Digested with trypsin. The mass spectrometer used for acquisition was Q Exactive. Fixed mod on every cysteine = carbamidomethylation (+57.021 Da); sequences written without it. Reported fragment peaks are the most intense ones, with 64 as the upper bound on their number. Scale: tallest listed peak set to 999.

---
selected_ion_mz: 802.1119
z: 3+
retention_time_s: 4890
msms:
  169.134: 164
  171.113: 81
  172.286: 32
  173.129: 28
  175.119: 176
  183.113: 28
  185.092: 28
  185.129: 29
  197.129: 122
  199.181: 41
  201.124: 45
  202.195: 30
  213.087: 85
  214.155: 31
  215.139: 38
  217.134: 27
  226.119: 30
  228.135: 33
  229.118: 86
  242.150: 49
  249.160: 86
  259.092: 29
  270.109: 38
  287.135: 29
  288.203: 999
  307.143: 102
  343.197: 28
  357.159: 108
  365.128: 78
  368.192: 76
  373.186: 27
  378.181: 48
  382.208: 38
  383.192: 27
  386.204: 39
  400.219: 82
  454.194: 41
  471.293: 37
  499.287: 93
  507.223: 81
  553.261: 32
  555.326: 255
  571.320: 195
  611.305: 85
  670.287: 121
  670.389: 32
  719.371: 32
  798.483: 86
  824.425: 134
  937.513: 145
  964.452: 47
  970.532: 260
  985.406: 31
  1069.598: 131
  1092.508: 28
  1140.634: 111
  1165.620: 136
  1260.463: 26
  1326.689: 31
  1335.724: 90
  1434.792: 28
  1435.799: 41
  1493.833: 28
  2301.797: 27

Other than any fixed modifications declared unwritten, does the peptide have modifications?
No reportable modification.

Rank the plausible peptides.
ARDLVPGDIVEVAVGDKVPADIR (99%)

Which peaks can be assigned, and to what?
169.134	int. VP-CO
171.113	int. VA
175.119	y1
197.129	int. VP
201.124	int. DL-CO
228.135	int. AVG
229.118	int. DL
270.109	int. PGD
288.203	y2
343.197	int. DKV
383.192	int. PGDI
386.204	y3-NH3
400.219	int. VGDK
555.326	b5
571.320	y5
611.305	int. PGDIVE
670.389	y6
798.483	y7
824.425	b8
937.513	b9
970.532	y9
1069.598	y10
1140.634	y11
1165.620	b11
1335.724	b13
1434.792	b14
1435.799	b14 M+1

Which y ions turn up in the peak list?
y1, y2, y5, y6, y7, y9, y10 and y11.

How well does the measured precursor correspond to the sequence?
Theoretical m/z 802.1113; mass error +0.7 ppm.